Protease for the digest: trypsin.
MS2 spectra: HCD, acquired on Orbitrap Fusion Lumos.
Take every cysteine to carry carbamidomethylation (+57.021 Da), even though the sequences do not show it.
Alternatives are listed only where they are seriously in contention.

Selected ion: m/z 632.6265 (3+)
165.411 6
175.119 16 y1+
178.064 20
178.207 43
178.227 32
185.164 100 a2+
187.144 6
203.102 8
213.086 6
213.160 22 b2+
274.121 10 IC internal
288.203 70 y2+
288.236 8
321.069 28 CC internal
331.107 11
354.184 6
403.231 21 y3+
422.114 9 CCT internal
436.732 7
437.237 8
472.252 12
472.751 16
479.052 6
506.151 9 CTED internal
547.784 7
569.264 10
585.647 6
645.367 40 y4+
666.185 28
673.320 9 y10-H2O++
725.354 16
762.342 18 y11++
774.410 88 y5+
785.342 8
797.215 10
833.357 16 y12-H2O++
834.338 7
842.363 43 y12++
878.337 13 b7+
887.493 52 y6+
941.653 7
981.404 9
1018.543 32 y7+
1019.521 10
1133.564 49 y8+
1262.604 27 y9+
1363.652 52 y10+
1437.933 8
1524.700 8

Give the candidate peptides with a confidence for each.
VICCTEDMLEK[GG]DLR
Match probability: 99%
Lower-ranked matches: nothing close

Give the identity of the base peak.
That's a2+ at m/z 185.164, in other words the first 2 residues (VI), charge 1+, minus CO.

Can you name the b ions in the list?
b2 and b7.